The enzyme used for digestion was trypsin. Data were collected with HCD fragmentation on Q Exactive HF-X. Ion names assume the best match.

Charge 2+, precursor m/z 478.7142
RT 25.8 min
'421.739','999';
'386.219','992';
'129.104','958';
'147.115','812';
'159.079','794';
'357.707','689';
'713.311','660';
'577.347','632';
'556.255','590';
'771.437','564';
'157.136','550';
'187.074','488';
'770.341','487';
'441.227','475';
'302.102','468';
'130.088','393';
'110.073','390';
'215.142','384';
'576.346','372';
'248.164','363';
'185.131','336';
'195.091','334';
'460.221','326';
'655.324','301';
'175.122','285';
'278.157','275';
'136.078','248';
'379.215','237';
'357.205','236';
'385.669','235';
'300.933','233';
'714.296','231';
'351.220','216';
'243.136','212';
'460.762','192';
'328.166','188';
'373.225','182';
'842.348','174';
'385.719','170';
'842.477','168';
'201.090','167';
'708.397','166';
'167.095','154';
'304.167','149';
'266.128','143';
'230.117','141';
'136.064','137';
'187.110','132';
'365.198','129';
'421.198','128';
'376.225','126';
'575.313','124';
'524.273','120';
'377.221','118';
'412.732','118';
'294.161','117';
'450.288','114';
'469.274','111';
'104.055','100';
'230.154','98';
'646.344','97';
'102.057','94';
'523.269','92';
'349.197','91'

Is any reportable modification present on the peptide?
Nope.

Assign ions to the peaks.
175.122,y1 +R
304.167,y2 +E
441.227,y3 +H
556.255,y4 +D
655.324,y5 +V
328.166,y5 2+
421.198,y7 2+ +AD
187.074,b2 +DA
302.102,b3 +D
159.079,a2
102.057,E immonium
110.073,H immonium

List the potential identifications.
DADVDHER [near certain]

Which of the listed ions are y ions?
y1, y2, y3, y4, y5 and y7.

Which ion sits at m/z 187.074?
m/z 187.074 is assigned as b2, that is, the first 2 residues (DA), charge 1+.

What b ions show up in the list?
b2 and b3.